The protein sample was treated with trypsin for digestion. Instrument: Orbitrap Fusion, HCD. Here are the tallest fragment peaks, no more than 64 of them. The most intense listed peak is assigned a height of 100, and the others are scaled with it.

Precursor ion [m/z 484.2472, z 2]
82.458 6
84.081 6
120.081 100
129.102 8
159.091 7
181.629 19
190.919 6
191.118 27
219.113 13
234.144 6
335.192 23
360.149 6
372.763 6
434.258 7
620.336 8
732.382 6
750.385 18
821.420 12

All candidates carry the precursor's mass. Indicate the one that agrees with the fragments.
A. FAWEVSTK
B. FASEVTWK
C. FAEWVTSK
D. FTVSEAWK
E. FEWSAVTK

C, sequence FAEWVTSK. Count of matched b and y ions: 3 for A, 1 for B, 5 for C, 0 for D and 0 for E.

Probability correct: 99%
Fragment annotation: 234.144 -> y(2) +SK | 335.192 -> y(3) +T | 434.258 -> y(4) +V | 620.336 -> y(5) +W | 219.113 -> b(2) +FA | 129.102 -> y(1)-H2O | 191.118 -> a(2) | 84.081 -> Imm-K-NH3 | 120.081 -> Imm-F | 159.091 -> Imm-W